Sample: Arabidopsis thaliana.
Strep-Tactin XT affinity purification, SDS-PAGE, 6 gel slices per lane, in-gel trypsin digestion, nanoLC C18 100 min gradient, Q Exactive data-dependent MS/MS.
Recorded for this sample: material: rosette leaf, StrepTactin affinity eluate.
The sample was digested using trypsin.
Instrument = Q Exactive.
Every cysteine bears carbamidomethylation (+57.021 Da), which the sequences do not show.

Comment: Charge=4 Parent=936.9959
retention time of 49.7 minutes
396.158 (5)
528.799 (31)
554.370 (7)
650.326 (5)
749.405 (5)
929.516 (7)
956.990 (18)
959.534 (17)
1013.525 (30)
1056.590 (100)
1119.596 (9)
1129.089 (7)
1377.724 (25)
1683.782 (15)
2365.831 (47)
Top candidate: KALQLPDYPDQKDVDSVLQTLSSFPPIVFAGEAR, strong, 90%
Modified residues: none; Formula: C170H266N42O53; Theoretical neutral mass: 3743.9410 Da; Share of listed intensity explained: 75%; Bond coverage: 9 of 33; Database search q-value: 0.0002; Neutral mass: 3743.954 Da
Assignments:
1056.59 y10
528.80 y10++
1013.53 b18++
1377.72 y13
956.99 b17++
959.53 y9
929.52 b8
554.37 b5
650.33 y6
749.41 y7